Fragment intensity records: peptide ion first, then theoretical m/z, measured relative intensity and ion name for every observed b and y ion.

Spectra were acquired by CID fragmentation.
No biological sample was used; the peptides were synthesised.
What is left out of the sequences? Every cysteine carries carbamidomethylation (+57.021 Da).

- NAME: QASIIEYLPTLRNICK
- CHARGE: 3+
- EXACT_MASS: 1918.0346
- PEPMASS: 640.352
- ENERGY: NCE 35
200.103 19 b2
287.135 6 b3
307.143 19 y2
400.219 11 b4
402.231 2 y6(2+)
420.228 3 y3
452.755 7 y7(2+)
501.282 427 y8(2+)
513.303 5 b5
534.270 5 y4
557.824 166 y9(2+)
639.355 19 y10(2+)
690.372 6 y5
693.393 2 b12(2+)
703.877 1000 y11(2+)
750.414 5 b13(2+)
760.419 722 y12(2+)
803.456 23 y6
805.409 3 b7
806.956 2 b14(2+)
816.961 113 y13(2+)
860.477 325 y14(2+)
886.972 43 b15(2+)
895.995 37 y15(2+)
904.503 11 y7
918.493 3 b8
1001.556 86 y8
1015.546 1 b9
1114.640 3 y9
1116.594 1 b10
1406.746 1 y11

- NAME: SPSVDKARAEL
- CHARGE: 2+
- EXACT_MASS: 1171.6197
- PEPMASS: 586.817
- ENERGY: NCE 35
185.092 89 b2
261.145 4 y2
272.124 69 b3
280.164 2 y5(2+)
332.182 3 y3
343.179 59 b7(2+)
344.211 81 y6(2+)
371.193 49 b4
401.725 101 y7(2+)
421.230 84 b8(2+)
451.259 164 y8(2+)
456.749 172 b9(2+)
486.219 556 b5
488.283 173 y4
494.775 1000 y9(2+)
521.270 733 b10(2+)
543.301 472 y10(2+)
559.320 409 y5
614.314 48 b6
685.352 40 b7
687.415 567 y6
802.442 822 y7
841.453 65 b8
901.510 286 y8
912.490 44 b9
988.542 347 y9
1041.532 5 b10

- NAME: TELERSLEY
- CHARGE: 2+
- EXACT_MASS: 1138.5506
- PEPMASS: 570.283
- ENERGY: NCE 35
182.081 239 y1
231.098 328 b2
311.124 123 y2
315.166 2 b5(2+)
334.174 2 y5(2+)
344.182 72 b3
358.682 4 b6(2+)
415.224 58 b7(2+)
424.208 26 y3
455.237 105 y7(2+)
473.224 61 b4
479.746 864 b8(2+)
511.240 55 y4
519.759 6 y8(2+)
629.325 136 b5
667.341 135 y5
716.357 80 b6
796.384 218 y6
829.441 687 b7
909.468 696 y7
958.484 1000 b8
1038.510 7 y8

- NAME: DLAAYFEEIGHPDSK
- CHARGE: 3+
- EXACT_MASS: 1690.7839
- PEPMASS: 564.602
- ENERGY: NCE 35
175.090 1 y3(2+)
229.118 144 b2
234.145 20 y2
292.145 2 y5(2+)
300.155 87 b3
320.656 3 y6(2+)
349.172 1 y3
371.193 48 b4
377.198 4 y7(2+)
441.719 9 y8(2+)
446.225 13 y4
506.241 37 y9(2+)
534.256 30 b5
579.775 91 y10(2+)
583.283 4 y5
623.791 5 b11(2+)
640.305 8 y6
661.307 243 y11(2+)
672.317 3 b12(2+)
681.324 9 b6
696.825 348 y12(2+)
729.830 13 b13(2+)
732.344 1000 y13(2+)
753.389 4 y7
773.346 3 b14(2+)
788.886 2 y14(2+)
810.367 3 b7
882.432 2 y8
939.409 2 b8
1011.474 1 y9
1052.494 3 b9
1109.515 2 b10
1246.574 2 b11

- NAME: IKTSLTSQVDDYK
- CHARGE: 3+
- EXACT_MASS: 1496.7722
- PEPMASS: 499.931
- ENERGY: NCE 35
147.113 32 y1
172.121 4 b3(2+)
213.105 32 y3(2+)
242.186 271 b2
272.179 38 b5(2+)
310.176 440 y2
320.153 136 y5(2+)
322.703 89 b6(2+)
343.234 74 b3
366.219 149 b7(2+)
384.182 247 y6(2+)
425.203 155 y3
427.698 618 y7(2+)
430.248 458 b8(2+)
430.266 458 b4
478.222 756 y8(2+)
479.782 586 b9(2+)
534.764 348 y9(2+)
537.295 102 b10(2+)
540.230 885 y4
543.350 235 b5
578.280 96 y10(2+)
594.809 789 b11(2+)
628.804 1000 y11(2+)
639.298 861 y5
644.398 381 b6
676.341 123 b12(2+)
692.851 288 y12(2+)
731.430 144 b7
767.357 226 y6
854.389 229 y7
859.488 78 b8
955.437 12 y8
1068.521 4 y9
1155.553 6 y10
1188.611 6 b11

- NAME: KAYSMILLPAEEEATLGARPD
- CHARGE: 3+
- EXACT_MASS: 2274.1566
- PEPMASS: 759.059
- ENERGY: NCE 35
229.622 1 y4(2+)
231.098 66 y2
258.132 1 y5(2+)
347.683 1 b6(2+)
363.203 1 b3
365.198 1 y7(2+)
387.199 40 y3
404.225 1 b7(2+)
450.235 1 b4
458.236 38 y4
465.238 1 y9(2+)
515.257 120 y5
544.812 2 b10(2+)
581.275 3 b5
594.281 4 y11(2+)
609.334 8 b11(2+)
628.341 21 y6
673.855 2 b12(2+)
678.326 10 y13(2+)
694.359 9 b6
729.389 17 y7
734.868 11 y14(2+)
738.376 16 b13(2+)
773.895 6 b14(2+)
791.410 2 y15(2+)
800.426 6 y8
807.443 14 b7
824.419 40 b15(2+)
880.961 89 b16(2+)
909.471 47 b17(2+)
913.472 2 y17(2+)
920.527 32 b8
929.469 7 y9
944.990 99 b18(2+)
1023.040 1000 b19(2+)
1038.520 1 y19(2+)
1058.511 2 y10
1071.567 1 b20(2+)
1074.038 2 y20(2+)
1088.617 5 b10
1187.554 1 y11
1217.660 1 b11
1258.591 1 y12
1346.702 3 b12
1355.644 1 y13
1760.914 1 b16

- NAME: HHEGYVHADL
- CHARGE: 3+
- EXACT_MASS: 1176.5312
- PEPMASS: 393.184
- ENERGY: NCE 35
132.102 69 y1
138.066 8 b2(2+)
202.587 35 b3(2+)
228.116 1 y4(2+)
231.098 82 b4(2+)
247.129 76 y2
275.125 122 b2
277.650 6 y5(2+)
312.630 37 b5(2+)
318.166 24 y3
359.182 27 y6(2+)
362.164 13 b6(2+)
404.168 7 b3
430.694 256 b7(2+)
452.214 36 y8(2+)
455.225 74 y4
461.189 46 b4
466.212 166 b8(2+)
520.743 3 y9(2+)
523.726 1000 b9(2+)
554.293 95 y5
624.253 20 b5
717.357 32 y6
723.321 42 b6
774.378 15 y7
860.380 1 b7
903.421 1 y8

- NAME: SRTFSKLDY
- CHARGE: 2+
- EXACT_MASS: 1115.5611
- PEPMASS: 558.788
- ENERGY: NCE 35
182.081 37 y1
244.140 24 b2
290.148 1 b5(2+)
297.108 117 y2
313.163 2 y5(2+)
345.188 22 b3
354.195 17 b6(2+)
386.697 8 y6(2+)
410.737 233 b7(2+)
437.221 19 y7(2+)
468.251 1000 b8(2+)
492.257 81 b4
515.272 5 y8(2+)
538.287 26 y4
579.289 104 b5
625.319 20 y5
707.383 305 b6
772.388 10 y6
820.468 193 b7
873.435 27 y7
935.495 17 b8

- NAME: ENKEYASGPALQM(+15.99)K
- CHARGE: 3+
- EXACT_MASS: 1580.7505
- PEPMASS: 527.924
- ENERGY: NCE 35
211.607 2 y3(2+)
244.093 9 b2
251.119 2 b4(2+)
268.149 30 y4(2+)
294.148 73 y2
303.668 5 y5(2+)
332.650 4 b5(2+)
352.194 1000 y6(2+)
368.169 26 b6(2+)
372.188 25 b3
380.705 447 y7(2+)
411.685 43 b7(2+)
422.207 692 y3
424.221 414 y8(2+)
440.196 107 b8(2+)
459.739 87 y9(2+)
488.722 21 b9(2+)
501.230 66 b4
524.241 1 b10(2+)
535.291 259 y4
541.271 20 y10(2+)
580.783 115 b11(2+)
605.792 11 y11(2+)
606.328 144 y5
644.812 20 b12(2+)
664.294 23 b5
669.840 56 y12(2+)
703.381 617 y6
718.330 163 b13(2+)
726.861 9 y13(2+)
735.331 73 b6
760.402 135 y7
822.363 70 b7
847.434 110 y8
879.384 131 b8
918.471 6 y9
976.437 1 b9
1047.474 3 b10
1160.558 1 b11
1210.577 1 y11

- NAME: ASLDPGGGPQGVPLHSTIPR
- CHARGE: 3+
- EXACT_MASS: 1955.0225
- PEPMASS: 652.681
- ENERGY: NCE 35
272.160 15 b3
272.172 15 y2
355.701 12 y6(2+)
385.256 3 y3
387.187 137 b4
412.243 4 y7(2+)
460.769 54 y8(2+)
484.240 10 b5
486.303 9 y4
510.303 12 y9(2+)
538.814 30 y10(2+)
541.262 7 b6
573.336 7 y5
598.283 11 b7
602.844 12 y11(2+)
651.370 1 y12(2+)
679.881 27 y13(2+)
692.354 5 b15(2+)
708.391 28 y14(2+)
710.394 6 y6
735.870 8 b16(2+)
736.902 38 y15(2+)
752.357 7 b9
785.428 1000 y16(2+)
786.394 170 b17(2+)
823.478 4 y7
842.936 176 b18(2+)
842.942 176 y17(2+)
880.416 11 b10
891.463 7 b19(2+)
899.484 28 y18(2+)
920.531 23 y8
937.437 2 b11
943.000 4 y19(2+)
1019.600 2 y9
1036.506 14 b12
1076.621 4 y10
1246.643 1 b14

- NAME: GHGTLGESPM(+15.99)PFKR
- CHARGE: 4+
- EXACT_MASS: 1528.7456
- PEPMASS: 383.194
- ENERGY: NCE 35
150.766 1 y3(3+)
152.111 1 y2(2+)
175.119 12 y1
177.082 2 b4(2+)
183.117 6 y4(3+)
195.088 7 b2
233.624 53 b5(2+)
252.109 3 b3
262.135 52 b6(2+)
264.479 19 y6(3+)
274.171 12 y4(2+)
293.490 43 y7(3+)
326.656 90 b7(2+)
336.504 18 y8(3+)
353.157 39 b4
355.511 1000 y9(3+)
370.172 160 b8(2+)
393.206 5 y10(3+)
396.215 245 y6(2+)
439.731 330 y7(2+)
445.896 13 y12(3+)
450.282 6 y3
452.552 57 b13(3+)
466.241 129 b5
491.582 10 y13(3+)
504.253 102 y8(2+)
532.763 94 y9(2+)
540.743 8 b11(2+)
547.335 6 y4
589.305 3 y10(2+)
639.829 1 y11(2+)
652.305 17 b7
668.340 1 y12(2+)
678.324 1 b13(2+)
694.370 1 y5
739.337 2 b8
791.423 1 y6
878.455 1 y7